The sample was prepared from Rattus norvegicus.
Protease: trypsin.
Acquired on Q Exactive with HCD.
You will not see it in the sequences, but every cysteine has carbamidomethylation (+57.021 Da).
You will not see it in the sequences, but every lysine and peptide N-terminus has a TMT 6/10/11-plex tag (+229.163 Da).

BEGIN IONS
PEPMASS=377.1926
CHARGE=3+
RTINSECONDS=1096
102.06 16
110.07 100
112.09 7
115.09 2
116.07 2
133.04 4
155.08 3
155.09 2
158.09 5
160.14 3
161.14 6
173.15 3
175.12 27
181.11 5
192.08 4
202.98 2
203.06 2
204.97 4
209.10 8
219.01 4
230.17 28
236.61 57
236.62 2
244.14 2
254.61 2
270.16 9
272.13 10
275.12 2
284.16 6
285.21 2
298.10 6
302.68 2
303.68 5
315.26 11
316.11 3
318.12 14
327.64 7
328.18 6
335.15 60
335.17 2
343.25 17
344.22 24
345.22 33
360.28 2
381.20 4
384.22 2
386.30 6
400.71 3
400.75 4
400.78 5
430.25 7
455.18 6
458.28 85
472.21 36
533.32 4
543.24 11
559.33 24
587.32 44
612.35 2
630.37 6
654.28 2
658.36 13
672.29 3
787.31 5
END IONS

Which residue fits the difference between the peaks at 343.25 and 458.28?
The spacing of 115.03 matches aspartate (D), whose residue mass is 115.03.

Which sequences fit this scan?
LDEAHCR, confident, 99%

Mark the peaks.
imm(E) (102.06) | imm(H) (110.07) | imm(R-NH3) (112.09) | imm(C(cam)) (133.04) | y1-NH3+ (158.09) | y1+ (175.12) | int(AH-CO) (181.11) | int(AH) (209.10) | cleaved tag (230.17) | y3++ (236.61) | y4++ (272.13) | int(HC) (298.10) | a1+ (315.26) | y2-NH3+ (318.12) | y5-H2O++ (327.64) | y2+ (335.15) | b1+ (343.25) | y3-NH3+ (455.18) | b2+ (458.28) | y3+ (472.21) | y4+ (543.24) | a3+ (559.33) | b3+ (587.32) | a4+ (630.37) | y5-H2O+ (654.28) | b4+ (658.36) | y5+ (672.29) | y6+ (787.31)

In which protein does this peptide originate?
Myosin IG (Myo1g, A0A0G2K6E3), residues 613 to 619.

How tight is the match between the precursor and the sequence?
m/z calculated: 377.1922. Resulting error: +1.0 ppm.

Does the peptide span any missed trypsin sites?
Zero missed sites.

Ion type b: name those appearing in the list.
b1, b2, b3 and b4.